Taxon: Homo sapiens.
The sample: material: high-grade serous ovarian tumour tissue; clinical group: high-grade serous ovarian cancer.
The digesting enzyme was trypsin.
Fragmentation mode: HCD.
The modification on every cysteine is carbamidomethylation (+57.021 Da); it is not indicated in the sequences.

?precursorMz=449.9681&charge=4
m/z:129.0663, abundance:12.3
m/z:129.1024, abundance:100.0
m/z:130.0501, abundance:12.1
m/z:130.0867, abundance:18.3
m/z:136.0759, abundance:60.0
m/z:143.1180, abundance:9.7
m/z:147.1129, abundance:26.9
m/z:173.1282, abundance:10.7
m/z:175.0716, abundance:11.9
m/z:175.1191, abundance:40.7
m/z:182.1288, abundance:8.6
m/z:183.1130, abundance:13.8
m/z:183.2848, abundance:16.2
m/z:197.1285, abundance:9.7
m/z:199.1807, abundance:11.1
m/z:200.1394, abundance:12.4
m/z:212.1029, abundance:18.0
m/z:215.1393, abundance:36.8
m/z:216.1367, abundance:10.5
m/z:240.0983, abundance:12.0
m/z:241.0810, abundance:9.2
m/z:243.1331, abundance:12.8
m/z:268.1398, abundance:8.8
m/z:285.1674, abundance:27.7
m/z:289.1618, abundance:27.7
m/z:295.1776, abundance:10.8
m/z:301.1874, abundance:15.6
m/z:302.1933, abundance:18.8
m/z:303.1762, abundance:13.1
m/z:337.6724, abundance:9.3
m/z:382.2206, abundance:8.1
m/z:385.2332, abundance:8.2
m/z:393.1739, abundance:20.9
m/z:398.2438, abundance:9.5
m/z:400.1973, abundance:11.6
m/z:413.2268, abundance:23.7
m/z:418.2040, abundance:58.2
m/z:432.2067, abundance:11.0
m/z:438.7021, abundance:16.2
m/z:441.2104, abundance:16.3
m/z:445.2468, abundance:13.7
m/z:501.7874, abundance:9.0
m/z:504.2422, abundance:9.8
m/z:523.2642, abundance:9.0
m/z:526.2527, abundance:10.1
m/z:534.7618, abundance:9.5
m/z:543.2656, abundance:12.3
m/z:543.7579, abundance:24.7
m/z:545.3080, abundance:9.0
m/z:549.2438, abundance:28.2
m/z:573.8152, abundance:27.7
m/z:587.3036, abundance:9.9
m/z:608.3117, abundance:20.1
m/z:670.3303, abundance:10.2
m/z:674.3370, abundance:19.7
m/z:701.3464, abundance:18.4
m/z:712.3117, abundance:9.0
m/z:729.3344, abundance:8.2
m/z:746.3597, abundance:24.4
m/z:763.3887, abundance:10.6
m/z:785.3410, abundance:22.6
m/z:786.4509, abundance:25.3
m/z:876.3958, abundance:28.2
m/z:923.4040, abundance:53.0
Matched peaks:
y1 +R	175.1191
y2 +N	289.1618
y3 +E	418.2040
y4 +M	549.2438
y5 +Y	712.3117
y7 +PN	923.4040
y8(2+) +K	526.2527
y9(3+) +F	400.1973
b2 +RQ	285.1674
b3 +Q	413.2268
b6 +EGF	746.3597
b2-17	268.1398
b6-17	729.3344
b9-17(2+)	534.7618
a3	385.2332
immonium Y	136.0759
Top hit: RQQEGFKPNYMENR
P(correct): 99%
Also possible: n/a
Modifications: none
Elemental formula: C76H117N25O24S
Precursor mass error: +0.5 ppm
Backbone bonds with an ion: 10 of 13
Protein match: Paraspeckle component 1 (PSPC1, Q8WXF1)
Measured neutral mass: 1795.843 Da
Residues whose order the peaks leave open: R1-Q2, E4-G5, P8-N9